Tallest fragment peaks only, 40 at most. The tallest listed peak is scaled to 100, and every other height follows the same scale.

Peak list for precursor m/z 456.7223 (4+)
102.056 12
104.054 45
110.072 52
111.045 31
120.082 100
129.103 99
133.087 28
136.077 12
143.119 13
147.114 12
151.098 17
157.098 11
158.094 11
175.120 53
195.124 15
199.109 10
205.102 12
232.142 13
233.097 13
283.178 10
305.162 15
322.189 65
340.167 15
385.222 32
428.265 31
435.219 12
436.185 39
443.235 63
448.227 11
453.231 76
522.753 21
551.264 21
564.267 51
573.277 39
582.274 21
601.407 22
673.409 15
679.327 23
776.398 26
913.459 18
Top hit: FERLETHMTPEMFR (99%)
PTMs: none | Chemical formula: C80H122N22O23S2 | Calculated monoisotopic mass: 1822.8495 Da | Error: +5.8 ppm | Intensity explained: 59% | Backbone bonds with an ion: 8 of 13 | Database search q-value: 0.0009 | Protein match: ATP-dependent RNA helicase A (DHX9, Q08211) | Location: 782-795 | Precursor neutral mass: 1822.860 Da | Order not fixed by the main ion series: F1-T6
Explained peaks: y1 at 175.120; y2 at 322.189; y3 at 453.231; y4 at 582.274; y5 at 679.327; y5²⁺ at 340.167; b6 at 776.398; b7 at 913.459; b8²⁺ at 522.753; b9²⁺ at 573.277; y1-NH3 at 158.094; y2-NH3 at 305.162; y3-H2O at 435.219; y4-H2O at 564.267; b7-H2O²⁺ at 448.227; internal TP at 199.109; internal MT-CO at 205.102; internal MT at 233.097; imm. E at 102.056; imm. M at 104.054; imm. H at 110.072; imm. F at 120.082

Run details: The biological material was derived from Homo sapiens. Recorded for this sample: treatment: BRG1 immunoprecipitation; extract: chromatin-bound proteins (RIME); method: Q Exactive HF, data-dependent MS2, label-free. Proteolytic enzyme: trypsin. Fragmentation was done with HCD.